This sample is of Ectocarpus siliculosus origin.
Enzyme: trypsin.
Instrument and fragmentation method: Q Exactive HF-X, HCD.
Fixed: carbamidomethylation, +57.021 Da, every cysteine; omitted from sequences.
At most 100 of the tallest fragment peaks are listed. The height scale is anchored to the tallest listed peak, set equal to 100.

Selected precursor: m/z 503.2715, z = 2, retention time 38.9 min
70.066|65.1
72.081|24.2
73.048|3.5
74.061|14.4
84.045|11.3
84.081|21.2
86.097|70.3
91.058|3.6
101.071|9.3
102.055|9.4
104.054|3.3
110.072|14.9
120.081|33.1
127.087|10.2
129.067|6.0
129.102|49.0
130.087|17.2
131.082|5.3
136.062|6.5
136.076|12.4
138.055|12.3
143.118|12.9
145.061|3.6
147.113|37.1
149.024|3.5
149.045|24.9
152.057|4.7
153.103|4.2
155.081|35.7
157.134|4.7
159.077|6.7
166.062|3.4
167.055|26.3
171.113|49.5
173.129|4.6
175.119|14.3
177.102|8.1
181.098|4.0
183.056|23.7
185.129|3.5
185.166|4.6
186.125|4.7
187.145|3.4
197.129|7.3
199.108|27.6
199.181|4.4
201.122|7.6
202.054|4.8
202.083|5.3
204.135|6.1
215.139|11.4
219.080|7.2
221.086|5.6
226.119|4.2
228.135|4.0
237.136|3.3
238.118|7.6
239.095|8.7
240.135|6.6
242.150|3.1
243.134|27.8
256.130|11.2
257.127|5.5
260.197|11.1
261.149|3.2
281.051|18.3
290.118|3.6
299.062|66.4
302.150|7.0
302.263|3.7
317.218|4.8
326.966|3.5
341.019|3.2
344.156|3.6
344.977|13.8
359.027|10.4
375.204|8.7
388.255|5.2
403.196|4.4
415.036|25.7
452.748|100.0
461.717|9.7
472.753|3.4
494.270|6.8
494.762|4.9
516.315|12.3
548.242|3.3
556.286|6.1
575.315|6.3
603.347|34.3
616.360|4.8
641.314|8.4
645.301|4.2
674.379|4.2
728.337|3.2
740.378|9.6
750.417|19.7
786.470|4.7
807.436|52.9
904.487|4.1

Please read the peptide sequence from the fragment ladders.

Precursor m/z 503.2715 at 2+ works out to 1004.528 Da neutral mass.

Stepping through the y ions from the C-terminus, beginning from water plus a proton (19.018):
y1 147.113: +128.095 = K
y2 260.197: +113.084 = L/I
y3 388.255: +128.058 = Q
y? 516.315: +128.060 = perhaps Q, or A + G (order unknown)
y? 603.347: +87.032 = S
y? 750.417: +147.070 = F
y? 807.436: +57.019 = G
y? 904.487: +97.051 = P
Delta (MH+ - last y): 101.05 = T

Stepping through the b ions from the N-terminus, beginning from a proton (1.007):
b2 199.108: +198.101 = perhaps P + T (order unknown)
b3 256.130: +57.022 = G
b4 403.196: +147.066 = F

Result: TPGFS<gap 128.060>QLK, incomplete where a mass is shown. L is written for L/I.

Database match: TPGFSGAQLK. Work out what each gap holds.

GA accounts for the 128.060 gap (calc. 128.059).
The peptide's calculated mass is 1004.529 Da.

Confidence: secure, 99%
Assignments:
immonium P 70.07
a1 74.06
immonium Q-NH3 84.05
immonium K-NH3 84.08
immonium L/I 86.10
immonium Q 101.07
immonium F 120.08
int(PG-CO) 127.09
int(GA) 129.07
y1-H2O 129.10
y1-NH3 130.09
int(SG) 145.06
y1 147.11
int(PG) 155.08
a2 171.11
b2-H2O 181.10
b2 199.11
a3 228.14
b3-H2O 238.12
int(QL) 242.15
b3 256.13
y2 260.20
int(PGF) 302.15
int(SGAQ) 344.16
a4 375.20
y3 388.26
b4 403.20
y9^2 452.75
parent-H2O^2 494.27
parent-NH3^2 494.76
y5 516.32
y6 603.35
b8-H2O 728.34
y7 750.42
y8 807.44
y9 904.49